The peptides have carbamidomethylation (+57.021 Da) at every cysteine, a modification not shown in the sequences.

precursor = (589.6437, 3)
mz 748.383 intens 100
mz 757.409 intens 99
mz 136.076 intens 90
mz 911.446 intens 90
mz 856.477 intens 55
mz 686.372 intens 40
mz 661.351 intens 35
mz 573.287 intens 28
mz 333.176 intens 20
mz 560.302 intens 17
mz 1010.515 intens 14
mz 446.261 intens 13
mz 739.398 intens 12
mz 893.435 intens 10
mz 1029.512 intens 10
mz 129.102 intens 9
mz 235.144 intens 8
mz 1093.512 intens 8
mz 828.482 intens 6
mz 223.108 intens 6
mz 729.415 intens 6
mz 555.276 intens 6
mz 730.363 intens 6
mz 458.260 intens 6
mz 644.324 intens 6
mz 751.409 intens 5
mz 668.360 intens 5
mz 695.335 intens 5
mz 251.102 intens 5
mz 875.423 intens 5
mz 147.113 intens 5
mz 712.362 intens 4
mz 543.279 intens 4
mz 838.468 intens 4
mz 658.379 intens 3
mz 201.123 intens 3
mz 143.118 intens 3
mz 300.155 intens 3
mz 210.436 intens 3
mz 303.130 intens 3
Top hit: KSLEDLAVYSTNLGEK
Confidence: 99%
Theoretical neutral mass: 1765.9098 Da; Matched intensity: 92%; Bond coverage: 11 of 15; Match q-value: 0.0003; Source protein: A-type ATP synthase subunit I (atpI, A0A060HN12); Neutral mass: 1765.909 Da; Order not shown by the fragments: K1-E4, G14-E15
What each peak is: y7 (748.383); b7 (757.409); Imm-Y (136.076); y8 (911.446); b8 (856.477); b6 (686.372); y6 (661.351); b5 (573.287); y3 (333.176); y5 (560.302); y9 (1010.515); y4 (446.261); b7-H2O (739.398); y8-H2O (893.435); y1-H2O (129.102); a8 (828.482); internal-YS-CO (223.108); a7 (729.415); b5-H2O (555.276); b4 (458.260); y6-NH3 (644.324); b6-H2O (668.360); internal-YS (251.102); y1 (147.113); y5-NH3 (543.279); b8-H2O (838.468); a6 (658.379); internal-SL (201.123); internal-DLA (300.155); internal-STN (303.130)

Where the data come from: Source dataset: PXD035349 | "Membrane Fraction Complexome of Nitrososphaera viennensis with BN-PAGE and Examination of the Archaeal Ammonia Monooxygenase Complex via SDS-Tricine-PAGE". Taxon: Nitrososphaera viennensis EN76. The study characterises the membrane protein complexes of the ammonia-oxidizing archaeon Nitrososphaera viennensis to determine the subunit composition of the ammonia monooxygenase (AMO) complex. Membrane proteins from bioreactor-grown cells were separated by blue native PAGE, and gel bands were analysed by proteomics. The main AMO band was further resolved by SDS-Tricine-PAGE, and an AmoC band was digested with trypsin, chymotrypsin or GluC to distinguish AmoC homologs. Membrane fractions were isolated by ultracentrifugation, solubilised with DDM and separated by 3-12% BN-PAGE or 15% SDS-Tricine-PAGE. Gel bands were reduced, alkylated and digested with trypsin, chymotrypsin or GluC, then desalted on C18 StageTips. Analysis by nanoLC-MS/MS on a Q Exactive HF-X with HCD. Enzymatic digestion was performed using trypsin. Multiply charged fragments may be listed at their singly charged m/z, since the data were charge-deconvoluted.